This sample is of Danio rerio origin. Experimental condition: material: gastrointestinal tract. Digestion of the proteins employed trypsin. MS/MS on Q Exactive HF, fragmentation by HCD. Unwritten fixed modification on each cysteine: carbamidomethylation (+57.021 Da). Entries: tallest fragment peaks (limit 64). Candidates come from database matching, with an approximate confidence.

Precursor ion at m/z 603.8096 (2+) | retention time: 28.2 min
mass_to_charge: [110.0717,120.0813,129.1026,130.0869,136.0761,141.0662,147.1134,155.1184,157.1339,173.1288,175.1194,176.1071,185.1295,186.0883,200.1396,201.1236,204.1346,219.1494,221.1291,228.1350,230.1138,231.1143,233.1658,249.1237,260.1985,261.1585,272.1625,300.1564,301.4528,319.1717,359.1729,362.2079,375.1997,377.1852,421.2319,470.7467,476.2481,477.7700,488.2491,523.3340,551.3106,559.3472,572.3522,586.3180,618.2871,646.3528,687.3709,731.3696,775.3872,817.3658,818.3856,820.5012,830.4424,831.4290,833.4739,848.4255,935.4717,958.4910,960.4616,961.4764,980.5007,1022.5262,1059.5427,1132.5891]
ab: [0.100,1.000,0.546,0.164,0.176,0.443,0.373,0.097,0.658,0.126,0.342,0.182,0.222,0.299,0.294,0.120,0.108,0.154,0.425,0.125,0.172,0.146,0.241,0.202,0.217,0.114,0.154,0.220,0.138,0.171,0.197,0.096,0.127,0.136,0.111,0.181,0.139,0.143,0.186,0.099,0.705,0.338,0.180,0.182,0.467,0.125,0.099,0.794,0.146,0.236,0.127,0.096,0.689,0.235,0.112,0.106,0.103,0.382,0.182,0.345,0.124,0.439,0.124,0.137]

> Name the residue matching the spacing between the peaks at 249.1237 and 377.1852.
The spacing of 128.0615 matches glutamine (Q), whose residue mass is 128.0586.

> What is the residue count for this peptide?
Length: 10 residues.

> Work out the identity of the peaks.
175.1194 = y1, 375.1997 = y3, 618.2871 = y5, 731.3696 = y6, 830.4424 = y7, 958.4910 = y8, 1059.5427 = y9, 249.1237 = b2, 377.1852 = b3, 476.2481 = b4, 470.7467 = y8-H2O++, 231.1143 = b2-H2O, 359.1729 = b3-H2O, 221.1291 = a2, 120.0813 = immonium F

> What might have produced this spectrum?
FTQVLNEAER - 99%